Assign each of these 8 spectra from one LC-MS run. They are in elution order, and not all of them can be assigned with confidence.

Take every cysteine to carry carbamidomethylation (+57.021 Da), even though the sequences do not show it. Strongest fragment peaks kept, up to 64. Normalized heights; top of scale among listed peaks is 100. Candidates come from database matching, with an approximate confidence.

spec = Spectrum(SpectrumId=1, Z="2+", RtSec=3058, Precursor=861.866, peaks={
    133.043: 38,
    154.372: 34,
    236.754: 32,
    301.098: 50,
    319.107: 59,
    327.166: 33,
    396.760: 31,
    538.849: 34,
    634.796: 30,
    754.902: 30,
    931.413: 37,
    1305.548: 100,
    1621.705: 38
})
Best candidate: GTCVSSAEEEAENSPR, low, 60%
Interpreted peaks: 133.043 Imm-C(cam); 301.098 b3-H2O; 319.107 b3; 931.413 y8; 1305.548 y12

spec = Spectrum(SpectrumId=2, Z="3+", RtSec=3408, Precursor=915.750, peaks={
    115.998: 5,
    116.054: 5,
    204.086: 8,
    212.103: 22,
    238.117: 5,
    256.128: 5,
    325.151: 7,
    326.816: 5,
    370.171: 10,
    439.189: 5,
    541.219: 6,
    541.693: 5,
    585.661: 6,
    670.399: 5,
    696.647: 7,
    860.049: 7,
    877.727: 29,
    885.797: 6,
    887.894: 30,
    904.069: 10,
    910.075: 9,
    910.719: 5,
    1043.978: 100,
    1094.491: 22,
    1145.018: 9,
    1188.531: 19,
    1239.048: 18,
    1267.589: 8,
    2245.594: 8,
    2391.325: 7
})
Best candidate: NPGTSTTPSQPNSAGVQDTEMGPCRR, high, 90%
Interpreted peaks: 212.103 b2; 238.117 internal PGT-H2O; 256.128 internal PGT; 370.171 b4; 439.189 b5-H2O; 541.219 b6-NH3; 877.727 y25^3; 887.894 y16^2; 910.075 prec-NH3^3; 1043.978 y19^2; 1094.491 y20^2; 1145.018 y21^2; 1188.531 y22^2; 1239.048 y23^2; 1267.589 y24^2

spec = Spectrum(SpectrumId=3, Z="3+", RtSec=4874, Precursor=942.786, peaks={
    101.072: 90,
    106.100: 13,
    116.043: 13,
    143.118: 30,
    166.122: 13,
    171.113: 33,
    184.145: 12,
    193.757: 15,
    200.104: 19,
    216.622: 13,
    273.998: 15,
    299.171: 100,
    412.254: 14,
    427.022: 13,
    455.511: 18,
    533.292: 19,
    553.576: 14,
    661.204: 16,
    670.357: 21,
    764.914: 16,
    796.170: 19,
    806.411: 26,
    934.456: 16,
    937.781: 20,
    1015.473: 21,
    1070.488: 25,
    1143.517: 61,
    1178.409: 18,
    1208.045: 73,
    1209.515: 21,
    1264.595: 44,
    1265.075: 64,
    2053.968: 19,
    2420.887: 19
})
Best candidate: VAQLEEQCQEPCKDTVQIHDITGK, high, 90%
Interpreted peaks: 101.072 Imm-Q; 143.118 a2; 171.113 b2; 200.104 internal AQ; 299.171 b3; 412.254 b4; 533.292 y5; 670.357 y6; 806.411 y14^2; 1070.488 b18-NH3^2; 1143.517 y19^2; 1208.045 y20^2; 1264.595 y21^2

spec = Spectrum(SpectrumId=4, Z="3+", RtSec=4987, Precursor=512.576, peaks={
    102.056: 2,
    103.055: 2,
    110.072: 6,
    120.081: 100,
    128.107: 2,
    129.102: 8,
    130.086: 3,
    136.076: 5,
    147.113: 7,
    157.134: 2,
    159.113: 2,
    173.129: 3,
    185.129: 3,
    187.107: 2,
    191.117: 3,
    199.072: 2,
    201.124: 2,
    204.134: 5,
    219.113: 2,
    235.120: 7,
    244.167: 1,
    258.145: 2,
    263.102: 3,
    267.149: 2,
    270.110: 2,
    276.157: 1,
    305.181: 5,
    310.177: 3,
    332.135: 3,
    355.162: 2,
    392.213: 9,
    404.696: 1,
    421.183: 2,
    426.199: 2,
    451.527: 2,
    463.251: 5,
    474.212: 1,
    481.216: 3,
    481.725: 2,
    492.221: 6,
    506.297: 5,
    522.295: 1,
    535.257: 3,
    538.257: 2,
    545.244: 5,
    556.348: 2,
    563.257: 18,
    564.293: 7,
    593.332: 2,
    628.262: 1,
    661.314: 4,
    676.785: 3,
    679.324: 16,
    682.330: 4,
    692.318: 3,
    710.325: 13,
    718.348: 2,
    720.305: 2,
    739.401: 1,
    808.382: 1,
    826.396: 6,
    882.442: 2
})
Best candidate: HPDAAAFFDTASTGK, very high, 99%
Interpreted peaks: 110.072 Imm-H; 120.081 Imm-F; 129.102 y1-H2O; 130.086 y1-NH3; 147.113 y1; 187.107 y2-NH3; 191.117 internal AF-CO; 204.134 y2; 219.113 internal AF; 235.120 b2; 263.102 internal FD; 305.181 y3; 332.135 b3-H2O; 355.162 internal PDAA; 392.213 y4; 404.696 y8-H2O^2; 421.183 b4; 426.199 internal PDAAA; 463.251 y5; 474.212 b5-H2O; 492.221 b5; 545.244 b6-H2O; 563.257 b6; 564.293 y6; 661.314 y7-H2O; 679.324 y7; 682.330 a7; 692.318 b7-H2O; 710.325 b7; 808.382 y8-H2O; 826.396 y8

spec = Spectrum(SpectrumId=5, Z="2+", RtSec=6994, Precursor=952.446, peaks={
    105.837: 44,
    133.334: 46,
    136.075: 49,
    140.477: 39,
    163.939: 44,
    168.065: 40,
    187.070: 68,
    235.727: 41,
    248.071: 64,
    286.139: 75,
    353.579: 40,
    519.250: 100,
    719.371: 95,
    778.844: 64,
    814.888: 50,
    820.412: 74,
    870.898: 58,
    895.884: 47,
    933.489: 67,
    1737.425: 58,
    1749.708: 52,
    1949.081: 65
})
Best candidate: DAVAGGPENCLTSLTQDR, high, 90%
Interpreted peaks: 187.070 b2; 286.139 b3; 519.250 y4; 719.371 y6; 820.412 y7; 933.489 y8

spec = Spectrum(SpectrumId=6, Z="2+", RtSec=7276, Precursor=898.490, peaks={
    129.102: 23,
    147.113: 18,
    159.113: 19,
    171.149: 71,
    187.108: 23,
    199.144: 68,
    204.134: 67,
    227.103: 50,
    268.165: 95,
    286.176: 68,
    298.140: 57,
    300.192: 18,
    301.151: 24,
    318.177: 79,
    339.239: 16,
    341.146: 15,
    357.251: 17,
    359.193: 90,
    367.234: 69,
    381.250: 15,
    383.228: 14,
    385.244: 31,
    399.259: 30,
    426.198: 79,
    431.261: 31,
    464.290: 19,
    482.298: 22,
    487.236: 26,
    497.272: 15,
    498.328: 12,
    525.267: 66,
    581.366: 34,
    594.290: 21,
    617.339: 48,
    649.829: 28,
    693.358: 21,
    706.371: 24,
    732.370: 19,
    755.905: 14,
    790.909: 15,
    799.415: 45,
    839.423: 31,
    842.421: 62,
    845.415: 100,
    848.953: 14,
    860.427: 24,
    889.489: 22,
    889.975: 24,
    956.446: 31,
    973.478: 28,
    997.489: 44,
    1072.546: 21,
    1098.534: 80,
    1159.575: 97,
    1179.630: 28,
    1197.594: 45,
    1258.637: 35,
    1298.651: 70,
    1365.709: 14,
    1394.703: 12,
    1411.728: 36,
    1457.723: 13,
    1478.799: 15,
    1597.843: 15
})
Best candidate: VVSVLTVTHQDWLNGK, very high, 99%
Interpreted peaks: 129.102 y1-H2O; 147.113 y1; 171.149 a2; 187.108 y2-NH3; 199.144 b2; 204.134 y2; 268.165 b3-H2O; 286.176 b3; 300.192 internal SVL; 301.151 y3-NH3; 318.177 y3; 357.251 a4; 367.234 b4-H2O; 385.244 b4; 399.259 internal VSVL; 431.261 y4; 498.328 b5; 581.366 b6-H2O; 617.339 y5; 649.829 y11^2; 706.371 y12^2; 732.370 y6; 755.905 y13^2; 790.909 y14-NH3^2; 799.415 y14^2; 842.421 y7-H2O; 848.953 y15^2; 860.427 y7; 889.489 prec-H2O^2; 889.975 prec-NH3^2; 997.489 y8; 1098.534 y9; 1179.630 b11; 1197.594 y10; 1298.651 y11; 1365.709 b12; 1394.703 y12-NH3; 1411.728 y12; 1478.799 b13; 1597.843 y14

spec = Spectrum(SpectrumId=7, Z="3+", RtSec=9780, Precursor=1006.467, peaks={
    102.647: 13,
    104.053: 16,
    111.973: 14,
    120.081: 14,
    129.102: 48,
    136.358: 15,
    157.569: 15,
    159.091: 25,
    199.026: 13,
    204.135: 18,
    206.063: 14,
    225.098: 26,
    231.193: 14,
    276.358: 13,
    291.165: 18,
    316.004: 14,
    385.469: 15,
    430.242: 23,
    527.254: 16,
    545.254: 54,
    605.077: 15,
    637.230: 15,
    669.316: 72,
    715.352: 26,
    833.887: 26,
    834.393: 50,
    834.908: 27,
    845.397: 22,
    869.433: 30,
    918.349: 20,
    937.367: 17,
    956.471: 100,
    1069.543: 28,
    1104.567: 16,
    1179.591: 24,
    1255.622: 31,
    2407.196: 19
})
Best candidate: GLKEGETPGNFMEDEQWLSSISQYSGK, high, 90%
Interpreted peaks: 104.053 Imm-M; 120.081 Imm-F; 129.102 y1-H2O; 159.091 Imm-W; 204.135 y2; 291.165 y3; 669.316 y6; 715.352 b7; 869.433 b9; 956.471 y9; 1069.543 y10; 1255.622 y11

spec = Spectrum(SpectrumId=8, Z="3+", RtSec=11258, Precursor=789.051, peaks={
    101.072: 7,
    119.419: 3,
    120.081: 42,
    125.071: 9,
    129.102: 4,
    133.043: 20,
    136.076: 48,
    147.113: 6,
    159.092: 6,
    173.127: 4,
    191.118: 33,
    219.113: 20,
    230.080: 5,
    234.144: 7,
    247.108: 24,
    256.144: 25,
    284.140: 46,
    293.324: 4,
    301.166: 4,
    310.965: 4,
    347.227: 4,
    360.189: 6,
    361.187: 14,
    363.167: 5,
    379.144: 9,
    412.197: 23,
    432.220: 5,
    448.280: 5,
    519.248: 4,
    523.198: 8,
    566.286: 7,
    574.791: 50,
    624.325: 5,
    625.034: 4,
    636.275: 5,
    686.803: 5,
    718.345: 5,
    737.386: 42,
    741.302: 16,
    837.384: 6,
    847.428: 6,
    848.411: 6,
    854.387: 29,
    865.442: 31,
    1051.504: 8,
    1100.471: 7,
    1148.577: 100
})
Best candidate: AFCSFQIYTVPWQGTMTLSK, very high, 99%
Interpreted peaks: 101.072 Imm-Q; 120.081 Imm-F; 129.102 y1-H2O; 133.043 Imm-C(cam); 136.076 Imm-Y; 147.113 y1; 159.092 Imm-W; 191.118 a2; 219.113 b2; 234.144 y2; 256.144 internal PW-CO; 284.140 internal PW; 347.227 y3; 360.189 y7-H2O^2; 363.167 internal SFQ; 379.144 b3; 412.197 internal PWQ; 448.280 y4; 523.198 internal CSFQ; 566.286 y10-NH3^2; 574.791 y10^2; 624.325 y11^2; 737.386 y7; 741.302 b6; 847.428 y8-H2O; 848.411 y8-NH3; 854.387 b7; 865.442 y8; 1148.577 y10

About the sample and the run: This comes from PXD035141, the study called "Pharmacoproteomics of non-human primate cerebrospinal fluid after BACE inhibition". The sample was sourced from Macaca mulatta. The sample: material: cerebrospinal fluid. Protein digestion was performed with trypsin. MS instrument: Q Exactive | fragmentation: HCD.